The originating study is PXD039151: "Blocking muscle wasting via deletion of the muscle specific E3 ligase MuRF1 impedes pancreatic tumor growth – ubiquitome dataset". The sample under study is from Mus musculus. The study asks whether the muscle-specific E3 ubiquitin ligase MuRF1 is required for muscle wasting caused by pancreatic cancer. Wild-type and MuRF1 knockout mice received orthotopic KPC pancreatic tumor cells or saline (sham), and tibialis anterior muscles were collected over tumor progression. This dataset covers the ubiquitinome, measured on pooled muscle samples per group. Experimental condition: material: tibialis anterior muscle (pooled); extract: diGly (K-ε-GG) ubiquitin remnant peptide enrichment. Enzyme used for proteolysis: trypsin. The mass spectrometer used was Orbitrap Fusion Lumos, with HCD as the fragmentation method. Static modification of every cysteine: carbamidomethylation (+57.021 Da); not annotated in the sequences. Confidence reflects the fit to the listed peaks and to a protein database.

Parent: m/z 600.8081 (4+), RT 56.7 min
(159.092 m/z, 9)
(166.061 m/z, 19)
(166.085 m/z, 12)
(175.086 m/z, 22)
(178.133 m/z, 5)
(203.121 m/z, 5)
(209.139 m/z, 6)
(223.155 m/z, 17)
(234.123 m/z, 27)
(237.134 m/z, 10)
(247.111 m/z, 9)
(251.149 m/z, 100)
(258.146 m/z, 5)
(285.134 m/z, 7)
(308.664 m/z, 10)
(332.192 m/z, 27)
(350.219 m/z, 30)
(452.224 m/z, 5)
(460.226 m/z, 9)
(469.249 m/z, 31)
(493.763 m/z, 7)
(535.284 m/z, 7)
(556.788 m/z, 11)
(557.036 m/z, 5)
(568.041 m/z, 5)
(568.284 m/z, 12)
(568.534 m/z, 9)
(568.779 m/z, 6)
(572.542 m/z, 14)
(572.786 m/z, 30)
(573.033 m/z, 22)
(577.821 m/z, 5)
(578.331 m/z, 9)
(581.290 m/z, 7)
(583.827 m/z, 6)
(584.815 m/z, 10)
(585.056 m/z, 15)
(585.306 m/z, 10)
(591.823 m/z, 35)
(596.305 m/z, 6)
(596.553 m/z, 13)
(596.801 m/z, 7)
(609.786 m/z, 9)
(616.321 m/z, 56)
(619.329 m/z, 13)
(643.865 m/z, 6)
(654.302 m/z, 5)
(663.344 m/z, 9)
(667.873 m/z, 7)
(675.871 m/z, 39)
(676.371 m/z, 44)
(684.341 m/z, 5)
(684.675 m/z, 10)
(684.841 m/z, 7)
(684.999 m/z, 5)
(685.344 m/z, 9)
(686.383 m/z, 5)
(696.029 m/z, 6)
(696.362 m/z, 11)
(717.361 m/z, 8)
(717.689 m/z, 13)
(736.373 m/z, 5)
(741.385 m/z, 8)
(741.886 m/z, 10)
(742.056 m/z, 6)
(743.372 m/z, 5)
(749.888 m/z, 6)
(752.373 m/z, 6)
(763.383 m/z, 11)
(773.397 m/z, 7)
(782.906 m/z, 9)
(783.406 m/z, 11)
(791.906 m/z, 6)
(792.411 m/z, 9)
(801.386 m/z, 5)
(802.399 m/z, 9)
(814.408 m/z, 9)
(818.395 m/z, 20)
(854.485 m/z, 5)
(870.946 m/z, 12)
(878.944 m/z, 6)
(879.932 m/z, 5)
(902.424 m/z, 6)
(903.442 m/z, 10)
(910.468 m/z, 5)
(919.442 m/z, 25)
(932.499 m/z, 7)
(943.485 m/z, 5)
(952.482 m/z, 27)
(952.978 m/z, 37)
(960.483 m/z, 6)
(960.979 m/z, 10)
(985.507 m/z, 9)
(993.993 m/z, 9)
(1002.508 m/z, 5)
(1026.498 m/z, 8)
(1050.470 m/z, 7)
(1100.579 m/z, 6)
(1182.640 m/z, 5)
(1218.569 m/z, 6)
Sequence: LHVM[Oxidation]YIGRPVPAM[Oxidation]TWFHGQK
Match probability: 80%
Other possibilities: LHVM[Oxidation]YIGRPVPAMTW[Oxidation]FHGQK (prob. 20%)
Same sequence; the site is what is uncertain.
From protein: Titin (Ttn, A2ASS6); Position in protein: 32437-32456; Protein's organism: Mus musculus
Labelled peaks (top candidate): {"159.092": "W immonium", "209.139": "HV-28 internal", "223.155": "a2", "237.134": "HV internal", "247.111": "VM[Oxidation] internal", "251.149": "b2", "258.146": "y2-17", "285.134": "FH internal", "308.664": "y5^2+", "332.192": "y3", "350.219": "b3", "452.224": "y7^2+", "469.249": "y4", "493.763": "b8^2+", "591.823": "b10^2+", "596.305": "precursor-18^4+", "596.553": "precursor-17^4+", "596.801": "precursor-17^4+ 13C", "609.786": "y10^2+", "616.321": "y5", "675.871": "b12^2+", "676.371": "b12^2+ 13C", "684.341": "y17^3+", "684.675": "y17^3+ 13C", "717.361": "y18^3+", "717.689": "y18^3+ 13C", "773.397": "b6", "802.399": "y6", "814.408": "y14^2+", "870.946": "y15^2+", "903.442": "y7", "943.485": "y16-18^2+", "952.482": "y16^2+", "952.978": "y16^2+ 13C", "1026.498": "b17-17^2+", "1050.470": "y8", "1182.640": "b10", "1218.569": "y10"}